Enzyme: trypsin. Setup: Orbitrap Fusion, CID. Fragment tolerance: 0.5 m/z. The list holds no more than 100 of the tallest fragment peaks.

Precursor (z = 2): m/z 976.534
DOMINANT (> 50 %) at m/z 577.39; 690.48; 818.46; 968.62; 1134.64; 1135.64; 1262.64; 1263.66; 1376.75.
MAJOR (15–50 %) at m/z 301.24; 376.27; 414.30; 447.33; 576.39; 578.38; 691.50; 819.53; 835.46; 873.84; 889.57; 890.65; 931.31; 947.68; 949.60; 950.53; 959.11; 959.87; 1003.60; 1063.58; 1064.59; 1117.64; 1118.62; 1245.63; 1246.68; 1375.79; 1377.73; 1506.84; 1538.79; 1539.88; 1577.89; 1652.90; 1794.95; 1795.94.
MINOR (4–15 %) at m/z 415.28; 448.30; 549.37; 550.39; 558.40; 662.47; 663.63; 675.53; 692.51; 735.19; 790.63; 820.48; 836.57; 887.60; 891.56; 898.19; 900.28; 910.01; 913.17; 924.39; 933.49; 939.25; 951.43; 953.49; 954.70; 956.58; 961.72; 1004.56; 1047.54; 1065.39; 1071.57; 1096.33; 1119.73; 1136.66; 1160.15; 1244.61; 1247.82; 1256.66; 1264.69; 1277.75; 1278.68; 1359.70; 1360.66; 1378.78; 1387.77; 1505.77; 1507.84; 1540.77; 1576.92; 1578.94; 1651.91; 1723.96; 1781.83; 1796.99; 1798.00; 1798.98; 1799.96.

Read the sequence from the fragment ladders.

The precursor's neutral mass is 1951.053 Da, given m/z 976.534 and charge 2+.

For the y series, read from the C-terminus and start from water plus a proton (19.018):
y1 376.27: +357.25 = K(+229.16)
y2 447.33: +71.06 = A
y3 576.39: +129.06 = E
y4 675.53: +99.14 = V
y5 835.46: +159.93 = C(+57.02)
y6 949.60: +114.14 = N
y7 1063.58: +113.98 = N
y8 1134.64: +71.06 = A
y9 1262.64: +128.00 = Q
y10 1375.79: +113.15 = L/I
y11 1538.79: +163.00 = Y
y12 1651.91: +113.12 = L/I
The last y ion falls 300.15 short of MH+, which corresponds to A with the terminal +229.16

Reading from the N-terminal end, the b series starts at a proton (1.007):
b1 301.24: +300.23 = A with the terminal +229.16
b2 414.30: +113.06 = L/I
b3 577.39: +163.09 = Y
b4 690.48: +113.09 = L/I
b5 818.46: +127.98 = Q
b6 889.57: +71.11 = A
b7 1003.60: +114.03 = N
b8 1117.64: +114.04 = N
b9 1277.75: +160.11 = C(+57.02)
b10 1376.75: +99.00 = V
b11 1505.77: +129.02 = E
b12 1576.92: +71.15 = A
How far from the last b ion to MH+ minus water? 357.13 = K(+229.16)

So the match is (+229.16)-ALYIQANNC(+57.02)VEAK(+229.16), and its mass works out to 1951.060 Da. The steps do not tell L from I, so the letters chosen there are not shown by the ladders.

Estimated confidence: 0.99
What each peak is: 577.39 [b3+]; 1376.75 [b10+]; 818.46 [b5+]; 690.48 [b4+]; 1262.64 [y9+]; 1134.64 [y8+]; 819.53 [b5+ iso1]; 414.30 [b2+]; 447.33 [y2+]; 1063.58 [y7+]; 576.39 [y3+]; 691.50 [b4+ iso1]; 949.60 [y6+]; 578.38 [b3+ iso1]; 1375.79 [y10+]; 1377.73 [b10+ iso1]; 889.57 [b6+]; 1245.63 [y9-NH3+]; 1538.79 [y11+]; 835.46 [y5+]; 1003.60 [b7+]; 376.27 [y1+]; 1117.64 [b8+]; 301.24 [b1+]; 950.53 [y6+ iso1]; 1118.62 [b8+ iso1]; 1004.56 [b7+ iso1]; 675.53 [y4+]; 1505.77 [b11+]; 549.37 [a3+]; 790.63 [a5+]; 662.47 [a4+]; 1576.92 [b12+]; 415.28 [b2+ iso1]; 448.30 [y2+ iso1]; 1244.61 [y9-H2O+]; 558.40 [y3-H2O+]; 1277.75 [b9+]; 1651.91 [y12+]; 1360.66 [b10-NH3+ iso1]; 1359.70 [b10-NH3+]